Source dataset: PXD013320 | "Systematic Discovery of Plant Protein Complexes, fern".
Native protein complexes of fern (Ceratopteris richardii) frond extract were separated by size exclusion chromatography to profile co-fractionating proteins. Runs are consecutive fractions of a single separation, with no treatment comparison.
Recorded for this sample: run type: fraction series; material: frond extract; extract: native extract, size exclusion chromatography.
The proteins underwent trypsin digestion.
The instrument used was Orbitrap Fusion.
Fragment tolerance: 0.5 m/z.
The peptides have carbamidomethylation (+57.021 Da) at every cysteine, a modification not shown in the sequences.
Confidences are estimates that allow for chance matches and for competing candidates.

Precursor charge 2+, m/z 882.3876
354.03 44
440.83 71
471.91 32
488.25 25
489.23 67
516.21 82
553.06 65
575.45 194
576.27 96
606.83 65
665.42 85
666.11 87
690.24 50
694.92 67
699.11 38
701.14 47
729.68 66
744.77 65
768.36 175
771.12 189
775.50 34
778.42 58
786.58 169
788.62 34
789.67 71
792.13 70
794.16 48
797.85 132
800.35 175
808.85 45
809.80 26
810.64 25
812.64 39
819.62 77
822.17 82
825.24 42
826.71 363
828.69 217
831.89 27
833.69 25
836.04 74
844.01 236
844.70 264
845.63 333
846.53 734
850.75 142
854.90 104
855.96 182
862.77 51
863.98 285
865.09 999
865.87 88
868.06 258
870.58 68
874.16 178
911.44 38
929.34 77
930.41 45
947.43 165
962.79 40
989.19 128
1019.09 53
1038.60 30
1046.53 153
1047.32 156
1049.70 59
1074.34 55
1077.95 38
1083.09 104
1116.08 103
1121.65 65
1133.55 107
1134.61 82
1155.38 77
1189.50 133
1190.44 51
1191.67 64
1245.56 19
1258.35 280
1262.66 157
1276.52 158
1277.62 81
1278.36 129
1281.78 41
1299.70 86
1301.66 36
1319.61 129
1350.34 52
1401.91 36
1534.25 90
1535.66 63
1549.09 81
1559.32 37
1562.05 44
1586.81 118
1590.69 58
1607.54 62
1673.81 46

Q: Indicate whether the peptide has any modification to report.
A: Nope.

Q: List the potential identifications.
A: TQNTGESVQEDSPTDR
ID confidence: confident, 99%

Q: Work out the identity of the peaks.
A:
* 488.25 = y4
* 575.45 = y5
* 576.27 = y5 isotope
* 800.35 = b8-NH3
* 831.89 = y15 2+
* 929.34 = y8-H2O
* 947.43 = y8
* 1046.53 = y9
* 1133.55 = y10
* 1134.61 = y10 isotope
* 1189.50 = b11
* 1190.44 = b11 isotope
* 1245.56 = y11-NH3
* 1262.66 = y11
* 1276.52 = b12
* 1277.62 = b12 isotope
* 1301.66 = y12-H2O
* 1319.61 = y12

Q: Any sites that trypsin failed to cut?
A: There are none.

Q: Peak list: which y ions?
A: y4, y5, y8, y9, y10, y11, y12 and y15.

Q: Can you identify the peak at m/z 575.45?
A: It is y5 at m/z 575.45: the last 5 residues (SPTDR), charge 1+.